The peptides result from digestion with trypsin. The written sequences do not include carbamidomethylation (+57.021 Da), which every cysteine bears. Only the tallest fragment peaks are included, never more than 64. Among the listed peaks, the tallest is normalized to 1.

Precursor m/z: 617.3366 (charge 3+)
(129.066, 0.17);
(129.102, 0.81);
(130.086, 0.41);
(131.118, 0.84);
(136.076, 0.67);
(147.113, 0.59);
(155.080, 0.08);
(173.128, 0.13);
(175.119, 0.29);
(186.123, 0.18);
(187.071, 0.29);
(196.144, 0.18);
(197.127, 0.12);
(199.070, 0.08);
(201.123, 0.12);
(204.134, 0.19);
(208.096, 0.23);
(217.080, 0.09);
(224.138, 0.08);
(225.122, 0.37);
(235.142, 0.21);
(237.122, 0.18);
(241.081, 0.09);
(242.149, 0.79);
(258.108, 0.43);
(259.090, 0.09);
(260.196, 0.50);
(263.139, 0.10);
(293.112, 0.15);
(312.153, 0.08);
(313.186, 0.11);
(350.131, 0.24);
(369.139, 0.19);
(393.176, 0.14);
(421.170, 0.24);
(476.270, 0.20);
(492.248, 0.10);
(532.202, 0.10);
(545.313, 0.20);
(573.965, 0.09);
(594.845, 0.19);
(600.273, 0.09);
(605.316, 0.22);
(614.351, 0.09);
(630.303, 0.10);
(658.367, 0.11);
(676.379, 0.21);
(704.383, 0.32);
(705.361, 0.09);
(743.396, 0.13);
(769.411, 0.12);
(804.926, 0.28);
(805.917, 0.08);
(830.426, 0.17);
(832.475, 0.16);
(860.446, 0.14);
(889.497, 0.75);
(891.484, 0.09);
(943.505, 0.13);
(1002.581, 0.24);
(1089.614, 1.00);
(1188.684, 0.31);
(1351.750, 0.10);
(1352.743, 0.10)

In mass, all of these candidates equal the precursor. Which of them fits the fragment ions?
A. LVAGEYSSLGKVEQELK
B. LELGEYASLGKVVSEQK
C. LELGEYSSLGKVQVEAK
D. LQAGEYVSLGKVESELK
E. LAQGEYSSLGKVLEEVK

Answer: D
Tally of matched b and y ions: 2 for A, 1 for B, 1 for C, 18 for D and 7 for E.

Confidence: 99%
Ion assignments:
| m/z | ion |
|---|---|
| 1089.614 | y10 |
| 129.102 | y1-H2O |
| 242.149 | b2 |
| 889.497 | y8 |
| 136.076 | imm(Y) |
| 147.113 | y1 |
| 260.196 | y2 |
| 258.108 | internal-AGE |
| 130.086 | y1-NH3 |
| 225.122 | b2-NH3 |
| 704.383 | y6 |
| 1188.684 | y11 |
| 187.071 | internal-GE |
| 804.926 | y15²⁺ |
| 421.170 | internal-AGEY |
| 1002.581 | y9 |
| 350.131 | internal-GEY |
| 605.316 | y5 |
| 676.379 | y12²⁺ |
| 235.142 | internal-YV-CO |
| 476.270 | y4 |
| 545.313 | y10²⁺ |
| 594.845 | y11²⁺ |
| 186.123 | internal-GK |
| 129.066 | internal-AG |
| 832.475 | y7 |
| 293.112 | internal-EY |
| 860.446 | y16-NH3²⁺ |
| 173.128 | internal-SL-CO |
| 769.411 | y14²⁺ |
| 201.123 | internal-SL |
| 313.186 | b3 |
| 263.139 | internal-YV |
| 1352.743 | y12 isotope |
| 1351.750 | y12 |
| 217.080 | internal-ES |
| 199.070 | internal-ES-H2O |
| 224.138 | b2-H2O |